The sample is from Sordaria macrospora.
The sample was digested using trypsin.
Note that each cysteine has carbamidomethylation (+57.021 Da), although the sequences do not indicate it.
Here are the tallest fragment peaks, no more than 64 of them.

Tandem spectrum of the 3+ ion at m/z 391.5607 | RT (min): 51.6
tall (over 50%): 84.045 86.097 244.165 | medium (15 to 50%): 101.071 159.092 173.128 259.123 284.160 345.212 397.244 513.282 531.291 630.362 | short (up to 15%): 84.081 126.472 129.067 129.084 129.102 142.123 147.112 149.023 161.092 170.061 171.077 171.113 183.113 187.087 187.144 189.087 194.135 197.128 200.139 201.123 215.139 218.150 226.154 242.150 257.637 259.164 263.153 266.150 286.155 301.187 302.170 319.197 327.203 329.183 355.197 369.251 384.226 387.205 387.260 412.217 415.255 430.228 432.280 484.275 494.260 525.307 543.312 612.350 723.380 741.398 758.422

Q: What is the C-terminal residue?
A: The residue is lysine (K).

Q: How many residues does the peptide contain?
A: It contains 10 residues.

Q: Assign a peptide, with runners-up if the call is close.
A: ITSLQVWTPK (99%)

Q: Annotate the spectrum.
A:
147.112,y1+
244.165,y2+
345.212,y3+
531.291,y4+
266.150,y4++
630.362,y5+
758.422,y6+
215.139,b2+
302.170,b3+
415.255,b4+
543.312,b5+
129.102,y1-H2O+
226.154,y2-H2O+
327.203,y3-H2O+
513.282,y4-H2O+
257.637,y4-NH3++
612.350,y5-H2O+
741.398,y6-NH3+
197.128,b2-H2O+
284.160,b3-H2O+
397.244,b4-H2O+
525.307,b5-H2O+
187.144,a2+
387.260,a4+
161.092,int TS-CO
171.077,int TS-H2O
173.128,int SL-CO
183.113,int SL-H2O
189.087,int TS
201.123,int SL
242.150,int LQ
286.155,int VW
329.183,int SLQ
387.205,int VWT
430.228,int TSLQ
84.045,immonium Q-NH3
84.081,immonium K-NH3
86.097,immonium L/I
101.071,immonium Q
159.092,immonium W

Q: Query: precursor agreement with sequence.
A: The expected m/z is 391.5606, making the error +0.1 ppm.